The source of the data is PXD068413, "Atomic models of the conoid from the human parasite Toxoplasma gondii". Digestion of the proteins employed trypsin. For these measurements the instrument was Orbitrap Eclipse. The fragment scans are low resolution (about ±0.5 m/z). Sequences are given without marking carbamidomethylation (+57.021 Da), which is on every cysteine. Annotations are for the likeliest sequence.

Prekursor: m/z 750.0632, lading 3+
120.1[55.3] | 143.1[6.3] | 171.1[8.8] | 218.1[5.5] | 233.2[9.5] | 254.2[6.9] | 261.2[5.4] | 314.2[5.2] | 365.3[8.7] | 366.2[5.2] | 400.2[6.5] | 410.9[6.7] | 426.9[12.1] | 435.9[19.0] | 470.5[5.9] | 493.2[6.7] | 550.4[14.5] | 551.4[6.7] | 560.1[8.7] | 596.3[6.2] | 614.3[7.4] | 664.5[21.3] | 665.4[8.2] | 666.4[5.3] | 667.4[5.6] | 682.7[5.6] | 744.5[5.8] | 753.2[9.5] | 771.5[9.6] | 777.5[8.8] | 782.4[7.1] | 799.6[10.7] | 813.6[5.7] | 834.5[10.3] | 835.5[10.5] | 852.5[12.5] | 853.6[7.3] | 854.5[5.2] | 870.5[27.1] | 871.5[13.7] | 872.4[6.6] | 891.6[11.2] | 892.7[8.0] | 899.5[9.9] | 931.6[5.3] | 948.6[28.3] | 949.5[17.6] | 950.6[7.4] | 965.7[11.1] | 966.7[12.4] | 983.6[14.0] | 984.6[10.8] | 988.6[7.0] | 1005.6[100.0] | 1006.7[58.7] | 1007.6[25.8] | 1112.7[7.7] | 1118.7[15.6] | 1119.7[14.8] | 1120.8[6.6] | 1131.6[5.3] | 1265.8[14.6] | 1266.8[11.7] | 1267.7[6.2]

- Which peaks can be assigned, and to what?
  1005.6 [y11] | 1006.7 [y11 iso1] | 120.1 [immonium F] | 948.6 [y10] | 870.5 [b10] | 664.5 [y6] | 435.9 [b10 2+] | 949.5 [y10 iso1] | 1118.7 [y12] | 1265.8 [y13] | 550.4 [y5] | 983.6 [b11] | 871.5 [b10 iso1] | 852.5 [b10-H2O] | 966.7 [b11-NH3] | 1266.8 [y13 iso1] | 891.6 [y9] | 965.7 [b11-H2O] | 984.6 [b11 iso1] | 799.6 [b9] | 834.5 [y8] | 771.5 [a9] | 171.1 [b2] | 777.5 [y7] | 365.3 [y3] | 560.1 [y12 2+] | 665.4 [y6 iso1] | 892.7 [y9 iso1] | 1112.7 [b12-H2O] | 614.3 [b7] | 988.6 [y11-NH3] | 254.2 [b3-H2O] | 493.2 [y4] | 551.4 [y5 iso1] | 596.3 [b7-H2O] | 667.4 [b8-H2O] | 218.1 [y2]

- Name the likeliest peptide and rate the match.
  VATVDAGANALFIGGGGLNGQFAK (99%)

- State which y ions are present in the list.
  y2, y3, y4, y5, y6, y7, y8, y9, y10, y11, y12 and y13.

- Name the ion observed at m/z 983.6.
  The peak at m/z 983.6 is the ion b11, which here means the first 11 residues (VATVDAGANAL), charge 1+.

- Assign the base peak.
  The signal at m/z 1005.6 is annotated y11: the last 11 residues (GGGGLNGQFAK), charge 1+.